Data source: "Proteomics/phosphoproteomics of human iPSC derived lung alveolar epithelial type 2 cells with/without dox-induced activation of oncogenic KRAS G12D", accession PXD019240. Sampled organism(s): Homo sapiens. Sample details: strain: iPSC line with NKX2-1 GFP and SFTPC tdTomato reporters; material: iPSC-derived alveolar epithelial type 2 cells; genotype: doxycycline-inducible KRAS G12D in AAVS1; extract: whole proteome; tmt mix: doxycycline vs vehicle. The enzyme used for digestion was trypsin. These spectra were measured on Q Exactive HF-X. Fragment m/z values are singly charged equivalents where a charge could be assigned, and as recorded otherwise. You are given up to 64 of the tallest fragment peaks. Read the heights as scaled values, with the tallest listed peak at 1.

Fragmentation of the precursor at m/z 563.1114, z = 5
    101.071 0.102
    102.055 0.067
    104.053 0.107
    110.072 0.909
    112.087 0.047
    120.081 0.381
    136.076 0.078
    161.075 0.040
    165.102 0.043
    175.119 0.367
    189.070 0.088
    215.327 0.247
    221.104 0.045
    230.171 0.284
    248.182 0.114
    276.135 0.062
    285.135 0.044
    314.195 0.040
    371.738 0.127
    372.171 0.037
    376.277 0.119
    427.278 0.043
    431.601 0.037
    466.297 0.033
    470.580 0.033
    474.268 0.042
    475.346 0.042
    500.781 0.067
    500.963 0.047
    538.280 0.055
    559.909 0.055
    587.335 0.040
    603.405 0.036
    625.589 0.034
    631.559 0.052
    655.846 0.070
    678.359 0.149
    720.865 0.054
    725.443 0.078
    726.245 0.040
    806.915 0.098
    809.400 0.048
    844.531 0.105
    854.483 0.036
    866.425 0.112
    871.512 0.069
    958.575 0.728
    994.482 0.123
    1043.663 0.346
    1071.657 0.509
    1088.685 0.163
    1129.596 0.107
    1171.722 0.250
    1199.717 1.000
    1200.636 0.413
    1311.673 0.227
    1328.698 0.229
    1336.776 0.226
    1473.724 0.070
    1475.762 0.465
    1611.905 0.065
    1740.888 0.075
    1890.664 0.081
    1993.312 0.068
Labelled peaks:
y1: 175.12
y6++: 371.74
y7: 871.51
y8++: 500.78
y9: 1129.60
y10: 1200.64
y11: 1328.70
y12: 1475.76
y13++: 806.92
y13+++: 538.28
y14: 1740.89
b3: 844.53
b4: 958.58
b5: 1071.66
b6: 1199.72
b7: 1336.78
b9: 1611.91
y2-NH3: 314.20
y3-NH3: 427.28
y6-NH3: 725.44
y7-NH3: 854.48
y11-NH3: 1311.67
y11-H2O++: 655.85
a5: 1043.66
a6: 1171.72
internal FQ: 276.14
internal HF: 285.14
Imm-Q: 101.07
Imm-E: 102.06
Imm-H: 110.07
Imm-R-NH3: 112.09
Imm-F: 120.08
cleaved tag: 230.17
What it could be:
- [TMT6plex]-QK[TMT6plex]ENIQHFQAEEEANLLRR, probability 99%
Modifications: a TMT 6/10/11-plex tag on the N-terminus and a TMT 6/10/11-plex tag on K2
Error: +0.5 ppm
Matched intensity: 77%
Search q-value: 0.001
Source protein: Serine/threonine-protein kinase TAO1 (TAOK1, Q7L7X3)
Species: Homo sapiens
Observed mass: 2810.521 Da